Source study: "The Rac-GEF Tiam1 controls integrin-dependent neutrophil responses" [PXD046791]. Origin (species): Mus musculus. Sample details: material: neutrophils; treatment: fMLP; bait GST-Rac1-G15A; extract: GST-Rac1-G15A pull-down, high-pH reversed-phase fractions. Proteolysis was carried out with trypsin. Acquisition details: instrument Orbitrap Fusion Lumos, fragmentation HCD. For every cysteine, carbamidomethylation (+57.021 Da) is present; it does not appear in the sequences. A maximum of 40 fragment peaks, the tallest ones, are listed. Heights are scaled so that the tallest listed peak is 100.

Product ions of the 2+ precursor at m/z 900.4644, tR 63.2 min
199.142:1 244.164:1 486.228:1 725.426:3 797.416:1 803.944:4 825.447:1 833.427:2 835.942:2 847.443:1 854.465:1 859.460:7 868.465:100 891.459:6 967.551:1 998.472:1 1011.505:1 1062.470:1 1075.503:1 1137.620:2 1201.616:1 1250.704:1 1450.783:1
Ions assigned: 486.228 = b4 | 725.426 = y7 | 803.944 = y15-CH4SO++ | 835.942 = y15++ | 854.465 = y8 | 868.465 = p-CH4SO++ | 891.459 = p-H2O++ | 967.551 = y9 | 1011.505 = b9-CH4SO | 1075.503 = b9 | 1137.620 = y11-CH4SO | 1201.616 = y11 | 1250.704 = y12-CH4SO | 1450.783 = y14-CH4SO
Ranking: {"ERAEISM(+15.99)LEGAVLD(-18.01)IR": "35%"}